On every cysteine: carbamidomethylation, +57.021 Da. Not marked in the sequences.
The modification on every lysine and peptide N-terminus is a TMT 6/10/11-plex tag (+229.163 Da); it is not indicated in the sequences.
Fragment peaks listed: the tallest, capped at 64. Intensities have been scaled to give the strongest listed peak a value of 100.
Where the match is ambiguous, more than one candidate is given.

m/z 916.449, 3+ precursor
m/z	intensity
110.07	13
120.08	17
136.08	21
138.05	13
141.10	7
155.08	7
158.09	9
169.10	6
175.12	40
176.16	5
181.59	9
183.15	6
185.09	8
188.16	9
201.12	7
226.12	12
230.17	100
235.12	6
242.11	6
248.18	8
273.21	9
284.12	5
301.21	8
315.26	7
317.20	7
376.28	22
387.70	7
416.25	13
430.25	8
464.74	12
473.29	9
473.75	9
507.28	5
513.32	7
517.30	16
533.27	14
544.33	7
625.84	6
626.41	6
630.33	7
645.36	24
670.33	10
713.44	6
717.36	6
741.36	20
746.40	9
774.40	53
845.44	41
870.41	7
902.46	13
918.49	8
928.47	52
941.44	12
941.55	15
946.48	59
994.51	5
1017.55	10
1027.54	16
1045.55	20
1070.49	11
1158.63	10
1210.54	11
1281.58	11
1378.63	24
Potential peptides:
1. WTQEATVLFPAGM(+15.99)EAEAHGVSDR (prob. 99%)
Backbone bonds with an ion: 15 of 22
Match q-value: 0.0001
Order not fixed by the main ion series: F9-M13, G19-D22
Fragment matches:
y1 175.12
y5 533.27
y6 670.33
y7 741.36
y8 870.41
y9 941.44
y10 1070.49
b1 416.25
b2 517.30
b3 645.36
b4 774.40
b5 845.44
b6 946.48
b7 1045.55
b8 1158.63
y1-NH3 158.09
y12-CH4SO 1210.54
y13-CH4SO 1281.58
y14-CH4SO 1378.63
b6-H2O 928.47
b7-H2O 1027.54
a4 746.40
a6 918.49
a7 1017.55
int PA-CO 141.10
int PA 169.10
int TV 201.12
int PAG 226.12
immonium H 110.07
immonium F 120.08
cleaved tag 230.17

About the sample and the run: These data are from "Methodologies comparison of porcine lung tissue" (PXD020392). Derived from Sus scrofa domesticus. Recorded for this sample: material: lung tissue; tmt mix: control and hydrogen sulfide inhalation lung samples; fraction: fraction 4. The proteins had been digested by trypsin. Instrument = Orbitrap Fusion Lumos; fragmentation = HCD.